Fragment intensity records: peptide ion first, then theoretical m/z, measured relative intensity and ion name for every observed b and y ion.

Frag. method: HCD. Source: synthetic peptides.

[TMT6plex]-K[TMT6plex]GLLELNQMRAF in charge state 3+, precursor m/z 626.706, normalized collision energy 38
(166.086 | 130) [y1]
(237.123 | 78) [y2]
(294.218 | 195) [b1²⁺]
(322.728 | 246) [b2²⁺]
(379.270 | 584) [b3²⁺]
(393.224 | 65) [y3]
(435.812 | 376) [b4²⁺]
(500.334 | 999) [b5²⁺]
(524.265 | 91) [y4]
(556.876 | 376) [b6²⁺]
(587.428 | 52) [b1]
(613.897 | 506) [b7²⁺]
(644.450 | 26) [b2]
(652.324 | 91) [y5]
(677.927 | 298) [b8²⁺]
(743.447 | 91) [b9²⁺]
(757.534 | 39) [b3]
(766.366 | 208) [y6]
(870.618 | 13) [b4]
(879.451 | 234) [y7]
(999.660 | 39) [b5]
(1008.493 | 143) [y8]
(1121.577 | 117) [y9]
(1226.787 | 26) [b7]
(1234.661 | 26) [y10]
(1291.683 | 104) [y11]

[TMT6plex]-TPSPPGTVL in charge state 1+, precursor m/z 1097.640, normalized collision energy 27
(331.218 | 220) [b1]
(486.292 | 40) [y5]
(515.303 | 310) [b3]
(583.345 | 999) [y6]
(612.355 | 20) [b4]
(670.377 | 30) [y7]
(766.430 | 50) [b6]
(767.430 | 450) [y8]
(867.477 | 120) [b7]
(966.546 | 220) [b8]

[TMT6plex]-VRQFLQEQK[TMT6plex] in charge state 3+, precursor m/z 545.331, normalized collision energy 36
(243.174 | 183) [b2²⁺]
(252.671 | 32) [y2²⁺]
(307.203 | 172) [b3²⁺]
(329.239 | 86) [b1]
(376.276 | 806) [y1]
(380.737 | 269) [b4²⁺]
(437.279 | 279) [b5²⁺]
(485.340 | 161) [b2]
(501.308 | 623) [b6²⁺]
(504.334 | 924) [y2]
(565.830 | 526) [b7²⁺]
(575.327 | 43) [y7²⁺]
(613.398 | 43) [b3]
(629.859 | 279) [b8²⁺]
(633.377 | 999) [y3]
(653.377 | 118) [y8²⁺]
(760.467 | 140) [b4]
(761.435 | 730) [y4]
(873.551 | 204) [b5]
(874.520 | 236) [y5]
(1001.609 | 140) [b6]
(1021.588 | 107) [y6]
(1130.652 | 215) [b7]
(1149.646 | 97) [y7]
(1258.711 | 86) [b8]

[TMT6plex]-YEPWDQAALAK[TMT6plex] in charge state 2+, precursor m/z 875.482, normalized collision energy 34
(376.276 | 400) [y1]
(393.234 | 420) [b1]
(447.313 | 360) [y2]
(522.276 | 999) [b2]
(560.397 | 220) [y3]
(614.848 | 40) [y9²⁺]
(619.329 | 60) [b3]
(631.434 | 220) [y4]
(702.471 | 160) [y5]
(805.408 | 60) [b4]
(830.530 | 280) [y6]
(920.435 | 320) [b5]
(945.557 | 80) [y7]
(1048.494 | 60) [b6]
(1119.531 | 60) [b7]
(1131.636 | 20) [y8]
(1190.568 | 70) [b8]
(1228.689 | 220) [y9]
(1303.652 | 40) [b9]
(1357.731 | 30) [y10]
(1374.689 | 20) [b10]

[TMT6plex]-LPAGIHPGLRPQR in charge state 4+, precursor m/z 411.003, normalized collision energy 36
(175.119 | 130) [y1]
(275.168 | 20) [y7³⁺]
(303.178 | 10) [y2]
(320.854 | 30) [y8³⁺]
(335.211 | 10) [y5²⁺]
(343.254 | 569) [b1]
(363.722 | 80) [y6²⁺]
(400.230 | 140) [y3]
(401.235 | 30) [y11³⁺]
(412.248 | 999) [y7²⁺]
(440.307 | 20) [b2]
(480.778 | 130) [y8²⁺]
(511.344 | 90) [b3]
(537.320 | 10) [y9²⁺]
(565.831 | 70) [y10²⁺]
(568.366 | 519) [b4]
(601.349 | 50) [y11²⁺]
(621.388 | 30) [b10²⁺]
(649.876 | 20) [y12²⁺]
(681.450 | 170) [b5]
(726.437 | 10) [y6]
(823.490 | 40) [y7]

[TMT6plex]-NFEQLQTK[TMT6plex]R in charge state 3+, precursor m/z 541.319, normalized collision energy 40
(175.119 | 649) [y1]
(266.692 | 50) [y2²⁺]
(317.216 | 60) [y3²⁺]
(344.213 | 529) [b1]
(381.245 | 50) [y4²⁺]
(437.787 | 70) [y5²⁺]
(491.282 | 689) [b2]
(501.816 | 290) [y6²⁺]
(532.377 | 30) [y2]
(566.338 | 120) [y7²⁺]
(620.324 | 999) [b3]
(633.424 | 80) [y3]
(639.872 | 250) [y8²⁺]
(724.419 | 410) [b8²⁺]
(748.383 | 829) [b4]
(761.483 | 100) [y4]
(861.467 | 220) [b5]
(874.567 | 110) [y5]
(989.525 | 120) [b6]
(1002.626 | 110) [y6]
(1090.573 | 60) [b7]
(1131.668 | 80) [y7]
(1278.737 | 50) [y8]

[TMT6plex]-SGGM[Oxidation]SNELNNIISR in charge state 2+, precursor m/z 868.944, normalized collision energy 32
(175.119 | 999) [y1]
(262.151 | 400) [y2]
(317.202 | 699) [b1]
(374.224 | 400) [b2]
(375.235 | 400) [y3]
(431.245 | 300) [b3]
(488.319 | 200) [y4]
(578.281 | 200) [b4]
(602.362 | 200) [y5]
(665.313 | 100) [b5]
(682.335 | 100) [y12²⁺]
(716.405 | 300) [y6]
(779.356 | 100) [b6]
(829.489 | 799) [y7]
(908.398 | 400) [b7]
(958.532 | 300) [y8]
(1021.482 | 200) [b8]
(1072.575 | 799) [y9]
(1135.525 | 200) [b9]
(1159.607 | 699) [y10]
(1249.568 | 300) [b10]
(1362.652 | 200) [b11]
(1420.685 | 100) [y13]

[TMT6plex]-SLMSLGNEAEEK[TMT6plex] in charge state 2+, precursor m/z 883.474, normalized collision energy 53
(317.202 | 999) [b1]
(376.276 | 90) [y1]
(430.286 | 460) [b2]
(505.318 | 30) [y2]
(561.327 | 200) [b3]
(648.359 | 110) [b4]
(761.443 | 10) [b5]
(818.464 | 10) [b6]